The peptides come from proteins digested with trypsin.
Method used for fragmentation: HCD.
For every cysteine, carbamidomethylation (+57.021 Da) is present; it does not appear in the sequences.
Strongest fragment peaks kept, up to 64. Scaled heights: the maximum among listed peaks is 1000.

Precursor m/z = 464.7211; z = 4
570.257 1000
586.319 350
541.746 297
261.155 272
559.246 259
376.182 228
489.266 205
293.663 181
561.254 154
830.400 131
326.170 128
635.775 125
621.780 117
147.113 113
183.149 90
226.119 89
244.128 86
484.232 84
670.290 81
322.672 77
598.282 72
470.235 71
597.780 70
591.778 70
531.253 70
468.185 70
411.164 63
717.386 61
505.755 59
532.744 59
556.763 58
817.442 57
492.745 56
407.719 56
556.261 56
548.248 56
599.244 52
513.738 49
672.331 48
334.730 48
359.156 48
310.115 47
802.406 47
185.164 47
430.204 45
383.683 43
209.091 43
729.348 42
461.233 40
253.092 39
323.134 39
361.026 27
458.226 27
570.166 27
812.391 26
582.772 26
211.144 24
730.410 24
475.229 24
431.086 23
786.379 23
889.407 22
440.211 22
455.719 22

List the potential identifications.
GDRTEIGTHDGMPLDNK (confidence 99%)

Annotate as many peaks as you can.
147.113 [y1], 183.149 [int PL-CO], 211.144 [int PL], 244.128 [y2-NH3], 253.092 [int HD], 261.155 [y2], 293.663 [y5++], 310.115 [int HDG], 326.170 [int PLD], 359.156 [y3-NH3], 376.182 [y3], 411.164 [int GTHD], 430.204 [b4], 440.211 [int PLDN], 475.229 [b9-H2O++], 484.232 [b9++], 489.266 [y4], 513.738 [y9++], 531.253 [a5], 532.744 [b10-H2O++], 541.746 [b10++], 559.246 [b5], 561.254 [b11-H2O++], 570.257 [b11++], 586.319 [y5], 635.775 [b12++], 672.331 [b6], 729.348 [b7], 802.406 [a8], 812.391 [b8-H2O], 830.400 [b8], 889.407 [y8]